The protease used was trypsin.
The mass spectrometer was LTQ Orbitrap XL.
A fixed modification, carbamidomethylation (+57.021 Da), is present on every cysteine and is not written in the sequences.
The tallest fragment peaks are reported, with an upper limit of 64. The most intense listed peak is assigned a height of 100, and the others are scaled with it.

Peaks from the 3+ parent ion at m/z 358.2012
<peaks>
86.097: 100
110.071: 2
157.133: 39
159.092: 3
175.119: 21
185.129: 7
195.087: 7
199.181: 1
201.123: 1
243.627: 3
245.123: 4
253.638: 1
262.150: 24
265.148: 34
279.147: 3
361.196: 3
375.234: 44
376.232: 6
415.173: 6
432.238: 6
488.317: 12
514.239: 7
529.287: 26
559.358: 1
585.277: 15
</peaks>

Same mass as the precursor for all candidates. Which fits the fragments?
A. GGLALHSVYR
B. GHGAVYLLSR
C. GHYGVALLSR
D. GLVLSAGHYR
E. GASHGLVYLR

Option: C; peptide: GHYGVALLSR. Per candidate, the matched b and y ions number 1 for A, 6 for B, 9 for C, 1 for D and 1 for E.

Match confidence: 99%
Peak annotations: L/I immonium 86.097; H immonium 110.071; int AL-CO 157.133; y1 175.119; int AL 185.129; b2 195.087; int LS 201.123; y2-NH3 245.123; y2 262.150; y3 375.234; b4 415.173; y4 488.317; b5 514.239; y5 559.358; b6 585.277